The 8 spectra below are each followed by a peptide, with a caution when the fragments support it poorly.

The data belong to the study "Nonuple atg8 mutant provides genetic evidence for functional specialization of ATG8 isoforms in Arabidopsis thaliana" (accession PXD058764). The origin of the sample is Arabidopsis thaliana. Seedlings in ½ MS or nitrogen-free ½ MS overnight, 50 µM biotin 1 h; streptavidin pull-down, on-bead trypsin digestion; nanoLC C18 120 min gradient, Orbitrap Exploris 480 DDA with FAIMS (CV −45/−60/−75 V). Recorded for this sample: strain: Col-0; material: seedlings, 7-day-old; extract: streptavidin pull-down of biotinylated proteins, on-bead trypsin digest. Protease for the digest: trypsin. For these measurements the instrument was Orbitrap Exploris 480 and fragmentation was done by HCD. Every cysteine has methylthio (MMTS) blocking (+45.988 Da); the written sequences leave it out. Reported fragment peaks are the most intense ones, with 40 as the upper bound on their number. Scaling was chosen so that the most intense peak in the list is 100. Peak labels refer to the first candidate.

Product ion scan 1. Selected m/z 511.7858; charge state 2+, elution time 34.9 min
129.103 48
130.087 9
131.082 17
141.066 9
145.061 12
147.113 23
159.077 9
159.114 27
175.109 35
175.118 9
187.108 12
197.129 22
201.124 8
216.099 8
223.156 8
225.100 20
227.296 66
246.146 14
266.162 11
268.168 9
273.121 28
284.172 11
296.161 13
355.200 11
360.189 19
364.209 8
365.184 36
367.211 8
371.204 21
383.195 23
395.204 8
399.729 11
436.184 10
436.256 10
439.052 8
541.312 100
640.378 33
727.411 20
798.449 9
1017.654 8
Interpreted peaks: 541.312 -> y5, 129.103 -> y1-H2O, 365.184 -> b4-H2O, 640.378 -> y6, 159.114 -> int SV-CO, 147.113 -> y1, 383.195 -> b4, 197.129 -> a2, 371.204 -> y3, 727.411 -> y7, 225.100 -> int SH, 131.082 -> int AS-CO, 296.161 -> b3, 187.108 -> int SV, 355.200 -> y7-H2O(2+), 266.162 -> y2-H2O, 284.172 -> y2, 399.729 -> y8(2+), 798.449 -> y8, 268.168 -> a3, 130.087 -> y1-NH3, 159.077 -> int AS, 141.066 -> int AS-H2O, 364.209 -> y7(2+), 395.204 -> int GISH, 201.124 -> int IS
First choice: [-18.0106]-ELASVGISHK [moderate]

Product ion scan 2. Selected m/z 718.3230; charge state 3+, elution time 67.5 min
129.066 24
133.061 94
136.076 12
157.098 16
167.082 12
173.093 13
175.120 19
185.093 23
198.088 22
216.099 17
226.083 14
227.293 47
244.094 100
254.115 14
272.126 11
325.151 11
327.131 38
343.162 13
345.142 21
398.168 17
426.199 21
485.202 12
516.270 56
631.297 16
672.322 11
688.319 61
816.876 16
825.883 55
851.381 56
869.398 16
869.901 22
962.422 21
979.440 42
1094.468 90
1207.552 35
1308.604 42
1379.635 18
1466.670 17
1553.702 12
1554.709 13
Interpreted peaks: 244.094 -> b2, 1094.468 -> y9, 688.319 -> y6, 851.381 -> y7, 516.270 -> y4, 825.883 -> y15(2+), 1308.604 -> y11, 979.440 -> y8, 327.131 -> b3-H2O, 1207.552 -> y10, 185.093 -> int SP, 869.901 -> y16(2+)+i, 962.422 -> y8-NH3, 345.142 -> b3, 426.199 -> y7(2+), 175.120 -> y1, 1379.635 -> y12, 1466.670 -> y13, 216.099 -> a2, 398.168 -> b4-H2O, 869.398 -> y16(2+), 157.098 -> int SP-CO, 631.297 -> y5, 816.876 -> y15-H2O(2+), 254.115 -> int SPS-H2O, 226.083 -> b2-H2O, 1554.709 -> y14+i, 173.093 -> int TA, 343.162 -> int ASPS, 136.076 -> immonium Y, 167.082 -> int SP-H2O, 1553.702 -> y14, 485.202 -> b5-H2O, 272.126 -> int SPS
First choice: N[+0.9840]QTASPSSATLDQYGDGHFR [moderate]; alternatively NQ[+0.9840]TASPSSATLDQYGDGHFR [very low]

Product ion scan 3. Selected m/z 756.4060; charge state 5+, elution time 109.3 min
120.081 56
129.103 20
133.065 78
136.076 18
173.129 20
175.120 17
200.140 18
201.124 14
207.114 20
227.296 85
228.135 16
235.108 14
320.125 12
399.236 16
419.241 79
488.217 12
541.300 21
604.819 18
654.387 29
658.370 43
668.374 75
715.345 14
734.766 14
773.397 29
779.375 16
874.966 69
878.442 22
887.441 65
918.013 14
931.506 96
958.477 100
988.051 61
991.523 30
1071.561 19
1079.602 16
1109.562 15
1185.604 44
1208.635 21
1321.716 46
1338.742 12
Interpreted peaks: 958.477 -> y9, 931.506 -> b17(2+), 419.241 -> y3, 668.374 -> b6, 874.966 -> b16(2+), 887.441 -> y8, 988.051 -> b18(2+), 120.081 -> immonium F, 1321.716 -> b12, 1185.604 -> y11, 658.370 -> y6, 773.397 -> y7, 1208.635 -> b11, 207.114 -> int SF-CO, 173.129 -> int LS-CO, 1071.561 -> y10, 200.140 -> int QV-CO, 604.819 -> b11(2+), 175.120 -> y1, 399.236 -> b3, 228.135 -> int QV, 1079.602 -> b20-NH3(2+), 1109.562 -> b10, 235.108 -> int SF, 201.124 -> int LS, 320.125 -> int FDG
First choice: RIEPTAPESQVLKPSDIILSFDGVNIANDGT[-18.0106]VPFR [low]

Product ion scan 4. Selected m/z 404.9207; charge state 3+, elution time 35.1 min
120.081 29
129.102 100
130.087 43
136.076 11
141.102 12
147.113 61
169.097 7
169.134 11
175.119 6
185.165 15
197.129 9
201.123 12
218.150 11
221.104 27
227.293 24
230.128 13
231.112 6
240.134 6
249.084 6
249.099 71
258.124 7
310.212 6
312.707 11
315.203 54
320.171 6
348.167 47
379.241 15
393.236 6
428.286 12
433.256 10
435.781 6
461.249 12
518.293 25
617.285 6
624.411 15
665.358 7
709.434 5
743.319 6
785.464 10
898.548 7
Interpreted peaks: 129.102 -> y1-H2O, 249.099 -> b2, 147.113 -> y1, 315.203 -> y3, 348.167 -> b3, 130.087 -> y1-NH3, 221.104 -> a2, 624.411 -> y6, 461.249 -> b4, 428.286 -> y4, 201.123 -> y2-NH3, 141.102 -> int PA-CO, 312.707 -> y6(2+), 169.134 -> int PV-CO, 218.150 -> y2, 433.256 -> a4, 785.464 -> b7, 197.129 -> int PV, 169.097 -> int PA, 898.548 -> b8, 320.171 -> a3, 310.212 -> int PVI, 393.236 -> b7(2+)
First choice: [-18.0106]-EHVIKPVIPAK [moderate]

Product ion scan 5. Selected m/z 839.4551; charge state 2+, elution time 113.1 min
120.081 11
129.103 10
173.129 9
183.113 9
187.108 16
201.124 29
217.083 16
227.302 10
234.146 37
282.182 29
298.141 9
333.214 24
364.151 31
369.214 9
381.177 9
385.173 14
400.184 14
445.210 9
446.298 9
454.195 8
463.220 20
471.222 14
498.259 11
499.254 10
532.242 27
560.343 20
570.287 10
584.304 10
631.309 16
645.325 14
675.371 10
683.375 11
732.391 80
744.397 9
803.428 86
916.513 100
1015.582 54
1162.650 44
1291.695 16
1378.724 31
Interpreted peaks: 916.513 -> y9, 803.428 -> y8, 732.391 -> y7, 1015.582 -> y10, 1162.650 -> y11, 234.146 -> y2, 1378.724 -> y13, 364.151 -> int SEF, 282.182 -> b3-H2O, 201.124 -> b2, 333.214 -> y3, 463.220 -> int VSEF, 560.343 -> y5, 187.108 -> int SV, 217.083 -> int SE, 1291.695 -> y12, 400.184 -> int GDNL, 645.325 -> b6-H2O, 120.081 -> immonium F, 498.259 -> b5-H2O, 675.371 -> y6, 129.103 -> y1-H2O, 173.129 -> a2, 744.397 -> b7-H2O, 446.298 -> y4, 369.214 -> b4-H2O, 183.113 -> b2-H2O
First choice: LSVSEFVLAGDNLVSK [very high]
Mods: none
Backbone bonds with an ion: 13 of 15
Termini: one end was not made by the enzyme

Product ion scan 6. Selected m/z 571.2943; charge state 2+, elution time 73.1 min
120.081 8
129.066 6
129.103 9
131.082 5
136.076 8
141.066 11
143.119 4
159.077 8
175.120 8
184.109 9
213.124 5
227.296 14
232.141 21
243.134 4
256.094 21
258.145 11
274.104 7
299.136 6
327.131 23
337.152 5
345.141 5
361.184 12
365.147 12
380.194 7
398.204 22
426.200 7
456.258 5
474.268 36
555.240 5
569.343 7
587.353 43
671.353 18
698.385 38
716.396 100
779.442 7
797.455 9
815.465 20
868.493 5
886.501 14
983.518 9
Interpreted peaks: 716.396 -> y6, 587.353 -> y5, 698.385 -> y6-H2O, 474.268 -> y4, 327.131 -> b4, 398.204 -> a5, 256.094 -> b3, 232.141 -> y2, 815.465 -> y7, 886.501 -> y8, 361.184 -> y3, 141.066 -> b2-H2O, 797.455 -> y7-H2O, 983.518 -> y9, 159.077 -> b2, 175.120 -> y1, 569.343 -> y5-H2O, 426.200 -> b5, 299.136 -> a4, 555.240 -> b6, 131.082 -> a2, 868.493 -> y8-H2O, 456.258 -> y4-H2O, 243.134 -> int EI
First choice: GTD[-18.0106]AVEILEGR [low]; alternatively GTDAVE[-18.0106]ILEGR [very low]

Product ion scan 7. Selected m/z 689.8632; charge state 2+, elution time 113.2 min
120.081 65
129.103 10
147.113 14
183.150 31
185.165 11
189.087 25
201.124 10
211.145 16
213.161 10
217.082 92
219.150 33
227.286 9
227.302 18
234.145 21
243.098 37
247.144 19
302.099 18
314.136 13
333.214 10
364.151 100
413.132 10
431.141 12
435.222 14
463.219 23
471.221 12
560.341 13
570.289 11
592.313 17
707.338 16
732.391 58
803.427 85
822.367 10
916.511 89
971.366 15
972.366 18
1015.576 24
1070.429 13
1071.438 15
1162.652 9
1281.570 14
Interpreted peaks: 364.151 -> b3, 217.082 -> b2, 916.511 -> y9, 803.427 -> y8, 120.081 -> immonium F, 732.391 -> y7, 219.150 -> int FV-CO, 189.087 -> a2, 1015.576 -> y10, 463.219 -> b4, 234.145 -> y2, 247.144 -> int FV, 435.222 -> a4, 147.113 -> y1, 560.341 -> y5, 185.165 -> int VL-CO, 213.161 -> int VL, 129.103 -> y1-H2O, 333.214 -> y3, 1162.652 -> y11
First choice: SEFVLAGDNLVSK [very high]
Mods: none
Backbone bonds with an ion: 9 of 12
Termini: one end was not made by the enzyme

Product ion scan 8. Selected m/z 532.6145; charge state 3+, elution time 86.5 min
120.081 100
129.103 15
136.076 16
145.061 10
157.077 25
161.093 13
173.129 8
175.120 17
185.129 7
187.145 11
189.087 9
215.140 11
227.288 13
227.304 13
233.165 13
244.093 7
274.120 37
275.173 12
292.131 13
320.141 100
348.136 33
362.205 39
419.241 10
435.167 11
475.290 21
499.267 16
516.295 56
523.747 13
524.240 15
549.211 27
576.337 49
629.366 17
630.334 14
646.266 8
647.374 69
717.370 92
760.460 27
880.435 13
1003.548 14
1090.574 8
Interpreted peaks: 120.081 -> immonium F, 647.374 -> y7, 576.337 -> y6, 362.205 -> y4, 274.120 -> b3-H2O, 760.460 -> y8, 475.290 -> y5, 629.366 -> y7-H2O, 129.103 -> y1-H2O, 1003.548 -> y11, 292.131 -> b3, 161.093 -> int TS-CO, 275.173 -> y3, 187.145 -> int IT-CO, 215.140 -> int IT, 145.061 -> b2, 189.087 -> int TS, 1090.574 -> y12, 185.129 -> int AL, 244.093 -> int N[+0.9840]GA
First choice: GSFITSN[+0.9840]GALATLSGAK [high]
Mods: deamidation on N7
Backbone bonds with an ion: 10 of 16